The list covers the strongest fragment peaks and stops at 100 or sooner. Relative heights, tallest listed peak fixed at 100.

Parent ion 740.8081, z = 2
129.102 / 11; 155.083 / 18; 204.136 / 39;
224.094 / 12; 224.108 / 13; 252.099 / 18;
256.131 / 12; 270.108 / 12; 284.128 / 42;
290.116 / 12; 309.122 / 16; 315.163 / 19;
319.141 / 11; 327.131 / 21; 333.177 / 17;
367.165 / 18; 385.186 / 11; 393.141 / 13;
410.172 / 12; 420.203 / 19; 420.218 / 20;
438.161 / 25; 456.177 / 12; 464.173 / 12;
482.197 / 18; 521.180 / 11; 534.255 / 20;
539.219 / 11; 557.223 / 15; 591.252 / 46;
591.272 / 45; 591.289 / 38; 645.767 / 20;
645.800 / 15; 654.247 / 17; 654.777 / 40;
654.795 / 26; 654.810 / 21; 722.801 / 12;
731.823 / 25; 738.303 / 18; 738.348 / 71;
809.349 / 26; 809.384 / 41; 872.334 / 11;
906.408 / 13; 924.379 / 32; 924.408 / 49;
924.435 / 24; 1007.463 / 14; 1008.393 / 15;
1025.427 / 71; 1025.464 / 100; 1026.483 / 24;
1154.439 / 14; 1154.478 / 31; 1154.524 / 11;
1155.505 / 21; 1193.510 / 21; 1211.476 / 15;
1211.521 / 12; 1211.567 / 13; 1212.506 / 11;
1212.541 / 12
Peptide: DGPGETDAFGNSEGK [0.99]
PTMs: none
Calculated mass: 1479.6114 Da
Precursor mass error: -6.6 ppm
Explained intensity: 52%
Protein: Glutaminase kidney isoform, mitochondrial (GLS, O94925)
Protein's organism: Homo sapiens
Precursor neutral mass: 1479.602 Da
Stretches of unproven order: D1-G2, G14-K15
Peak identities: 129.102: y1-H2O | 155.083: GP internal | 204.136: y2 | 252.099: b3-H2O | 270.108: b3 | 284.128: PGE internal | 309.122: b4-H2O | 315.163: y3-H2O | 319.141: FGN internal | 327.131: b4 | 333.177: y3 | 420.203: y4 | 438.161: b5-H2O | 456.177: b5 | 534.255: y5 | 539.219: b6-H2O | 557.223: b6 | 591.272: y6 | 654.247: b7-H2O | 654.795: y13(2+) | 738.348: y7 | 809.384: y8 | 872.334: b9-H2O | 906.408: y9-H2O | 924.408: y9 | 1025.464: y10 | 1154.478: y11 | 1193.510: y12-H2O | 1211.521: y12

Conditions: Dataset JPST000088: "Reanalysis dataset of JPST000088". The sample originates from Homo sapiens. The protease here was trypsin. The mass spectrometer was TripleTOF 5600.